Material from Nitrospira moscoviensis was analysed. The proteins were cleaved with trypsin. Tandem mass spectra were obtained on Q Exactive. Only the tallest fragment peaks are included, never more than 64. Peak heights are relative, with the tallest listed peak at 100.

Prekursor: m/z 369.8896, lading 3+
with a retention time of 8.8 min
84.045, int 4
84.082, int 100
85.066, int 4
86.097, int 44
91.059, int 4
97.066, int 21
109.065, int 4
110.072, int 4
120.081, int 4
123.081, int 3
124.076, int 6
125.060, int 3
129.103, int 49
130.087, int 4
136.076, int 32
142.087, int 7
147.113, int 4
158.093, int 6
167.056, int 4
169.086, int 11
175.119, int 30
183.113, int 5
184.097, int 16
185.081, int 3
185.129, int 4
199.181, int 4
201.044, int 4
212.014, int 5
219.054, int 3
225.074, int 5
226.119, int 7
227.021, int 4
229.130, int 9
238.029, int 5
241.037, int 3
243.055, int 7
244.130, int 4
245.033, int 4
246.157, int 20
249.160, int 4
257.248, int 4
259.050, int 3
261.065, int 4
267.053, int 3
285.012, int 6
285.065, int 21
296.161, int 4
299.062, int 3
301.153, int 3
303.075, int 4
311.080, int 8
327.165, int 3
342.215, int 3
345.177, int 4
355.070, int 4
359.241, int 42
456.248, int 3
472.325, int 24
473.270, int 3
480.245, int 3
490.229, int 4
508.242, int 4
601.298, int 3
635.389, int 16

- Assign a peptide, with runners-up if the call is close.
  #1 KTDKYIIAR | firm

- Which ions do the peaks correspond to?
  84.082 is Imm-K-NH3; 86.097 is Imm-L/I; 136.076 is Imm-Y; 158.093 is y1-NH3; 175.119 is y1; 229.130 is y2-NH3; 246.157 is y2; 327.165 is b3-H2O; 342.215 is y3-NH3; 345.177 is b3; 359.241 is y3; 456.248 is b4-NH3; 472.325 is y4; 473.270 is b4; 508.242 is internal-TDKY; 635.389 is y5

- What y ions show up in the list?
  y1, y2, y3, y4 and y5.

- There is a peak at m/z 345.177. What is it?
  m/z 345.177 is identified as b3, representing the first 3 residues (KTD), charge 1+.